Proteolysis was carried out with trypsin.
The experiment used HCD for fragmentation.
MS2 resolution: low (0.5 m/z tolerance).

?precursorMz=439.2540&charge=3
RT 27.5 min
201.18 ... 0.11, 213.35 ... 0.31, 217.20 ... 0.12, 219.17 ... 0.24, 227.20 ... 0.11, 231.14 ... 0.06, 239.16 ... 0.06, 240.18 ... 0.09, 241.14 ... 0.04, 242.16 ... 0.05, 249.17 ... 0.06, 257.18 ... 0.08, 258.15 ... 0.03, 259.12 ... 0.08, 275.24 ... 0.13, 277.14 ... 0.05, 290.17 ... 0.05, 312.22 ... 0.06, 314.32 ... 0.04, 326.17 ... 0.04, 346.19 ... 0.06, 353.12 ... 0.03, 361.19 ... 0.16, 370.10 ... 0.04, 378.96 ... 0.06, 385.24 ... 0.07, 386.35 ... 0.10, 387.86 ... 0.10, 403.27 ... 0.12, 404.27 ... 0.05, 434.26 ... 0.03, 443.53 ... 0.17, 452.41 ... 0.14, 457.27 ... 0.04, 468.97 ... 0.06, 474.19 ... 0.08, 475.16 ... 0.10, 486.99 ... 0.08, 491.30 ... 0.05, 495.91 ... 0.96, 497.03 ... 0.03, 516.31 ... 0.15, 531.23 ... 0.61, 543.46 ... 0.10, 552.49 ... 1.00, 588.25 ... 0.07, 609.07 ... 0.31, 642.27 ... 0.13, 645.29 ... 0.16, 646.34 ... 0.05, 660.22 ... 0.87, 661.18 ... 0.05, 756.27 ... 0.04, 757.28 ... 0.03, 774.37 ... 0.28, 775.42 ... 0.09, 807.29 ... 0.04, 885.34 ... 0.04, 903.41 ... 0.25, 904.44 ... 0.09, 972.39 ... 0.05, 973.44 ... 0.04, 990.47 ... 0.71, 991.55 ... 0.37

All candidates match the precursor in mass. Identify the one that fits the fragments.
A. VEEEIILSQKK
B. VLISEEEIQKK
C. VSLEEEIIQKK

Answer: B
b and y ions matched: 4 for A, 15 for B and 5 for C.

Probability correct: 99%
Assigned peaks:
m/z 275.24: y2
m/z 403.27: y3
m/z 516.31: y4
m/z 645.29: y5
m/z 774.37: y6
m/z 387.86: y6^2
m/z 903.41: y7
m/z 452.41: y7^2
m/z 990.47: y8
m/z 495.91: y8^2
m/z 552.49: y9^2
m/z 609.07: y10^2
m/z 326.17: b3
m/z 457.27: b8^2
m/z 257.18: y2-H2O
m/z 543.46: y9-H2O^2
m/z 646.34: y5+i
m/z 775.42: y6+i
m/z 904.44: y7+i
m/z 991.55: y8+i